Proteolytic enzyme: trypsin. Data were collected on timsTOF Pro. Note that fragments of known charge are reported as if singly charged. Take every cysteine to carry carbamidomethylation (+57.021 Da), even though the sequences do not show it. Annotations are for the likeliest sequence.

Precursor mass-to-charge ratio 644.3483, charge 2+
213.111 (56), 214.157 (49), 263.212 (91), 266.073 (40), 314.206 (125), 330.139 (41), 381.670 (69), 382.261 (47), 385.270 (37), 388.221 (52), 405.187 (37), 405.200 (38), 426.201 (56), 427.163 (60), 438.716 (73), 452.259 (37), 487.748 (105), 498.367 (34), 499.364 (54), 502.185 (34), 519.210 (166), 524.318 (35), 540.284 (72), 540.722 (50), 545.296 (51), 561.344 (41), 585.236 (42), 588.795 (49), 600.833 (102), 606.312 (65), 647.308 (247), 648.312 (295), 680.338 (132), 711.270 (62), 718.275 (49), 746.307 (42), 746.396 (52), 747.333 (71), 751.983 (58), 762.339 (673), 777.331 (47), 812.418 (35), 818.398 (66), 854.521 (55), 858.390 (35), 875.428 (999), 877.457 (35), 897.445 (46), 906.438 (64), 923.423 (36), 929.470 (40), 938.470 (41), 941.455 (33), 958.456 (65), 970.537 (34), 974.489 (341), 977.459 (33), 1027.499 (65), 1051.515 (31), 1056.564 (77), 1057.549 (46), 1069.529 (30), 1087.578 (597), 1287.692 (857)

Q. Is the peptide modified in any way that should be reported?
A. No.

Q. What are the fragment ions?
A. 519.210 y5; 647.308 y6; 762.339 y7; 381.670 y7 2+; 875.428 y8; 974.489 y9; 487.748 y9 2+; 1087.578 y10; 600.833 y11 2+; 314.206 b3; 1056.564 b10; 330.139 y3-NH3; 502.185 y5-NH3; 858.390 y8-NH3; 1287.692 p

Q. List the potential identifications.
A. SILVLDKDGDGR
Reliability: firm

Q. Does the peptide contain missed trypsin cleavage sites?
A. 1, C-terminal to K7.

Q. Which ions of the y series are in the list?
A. y5, y6, y7, y8, y9, y10 and y11.